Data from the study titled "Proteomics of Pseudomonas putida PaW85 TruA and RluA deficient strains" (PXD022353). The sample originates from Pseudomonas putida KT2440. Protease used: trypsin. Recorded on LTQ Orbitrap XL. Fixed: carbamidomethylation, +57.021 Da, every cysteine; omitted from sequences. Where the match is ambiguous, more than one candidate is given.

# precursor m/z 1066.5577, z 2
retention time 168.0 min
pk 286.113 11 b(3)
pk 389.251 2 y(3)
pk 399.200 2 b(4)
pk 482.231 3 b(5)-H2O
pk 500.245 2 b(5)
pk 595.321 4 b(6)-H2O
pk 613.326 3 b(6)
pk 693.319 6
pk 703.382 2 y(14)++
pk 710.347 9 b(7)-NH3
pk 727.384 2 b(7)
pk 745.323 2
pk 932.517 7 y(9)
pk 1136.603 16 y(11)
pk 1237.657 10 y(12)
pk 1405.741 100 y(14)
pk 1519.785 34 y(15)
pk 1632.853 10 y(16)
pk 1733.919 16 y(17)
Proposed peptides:
  GNNITLNPATGFGTATNVTLR: fairly high
Modified residues: none; Theoretical neutral mass: 2131.1022 Da; Error: -0.6 ppm; Intensity explained: 97%; Cleavages seen: 9 of 20; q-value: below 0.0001; Taxon: Pseudomonas putida; Neutral mass: 2131.101 Da; Residues whose order the peaks leave open: G1-N3, P8-A9, G11-F12, G13-V18, T19-R21